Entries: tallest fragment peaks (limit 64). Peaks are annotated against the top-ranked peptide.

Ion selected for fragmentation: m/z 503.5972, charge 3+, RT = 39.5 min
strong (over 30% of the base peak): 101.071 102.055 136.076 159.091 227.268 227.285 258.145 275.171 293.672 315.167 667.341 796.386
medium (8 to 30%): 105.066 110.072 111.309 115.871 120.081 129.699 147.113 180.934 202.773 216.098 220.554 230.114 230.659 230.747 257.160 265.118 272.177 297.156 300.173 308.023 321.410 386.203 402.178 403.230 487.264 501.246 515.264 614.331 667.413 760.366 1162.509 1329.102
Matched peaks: 147.113: y1 | 275.171: y2 | 403.230: y3 | 667.341: y5 | 796.386: y6 | 315.167: b3 | 501.246: b4 | 614.331: b5 | 257.160: y2-H2O | 258.145: y2-NH3 | 386.203: y3-NH3 | 297.156: b3-H2O | 216.098: SQ internal | 230.114: TQ internal | 265.118: YT internal | 272.177: WL-CO internal | 300.173: WL internal | 402.178: SQW internal | 515.264: SQWL internal | 101.071: immonium Q | 102.055: immonium E | 136.076: immonium Y | 159.091: immonium W
Top hit: VSQWLVEYTQQK (99%)
Elemental formula: C69H105N17O21
Error: +1.8 ppm
Bond coverage: 8 of 11
Observed mass: 1507.770 Da
Residues whose order the peaks leave open: V1-Q3, Y8-T9

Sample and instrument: The sample was digested using trypsin. The fragmentation method was HCD.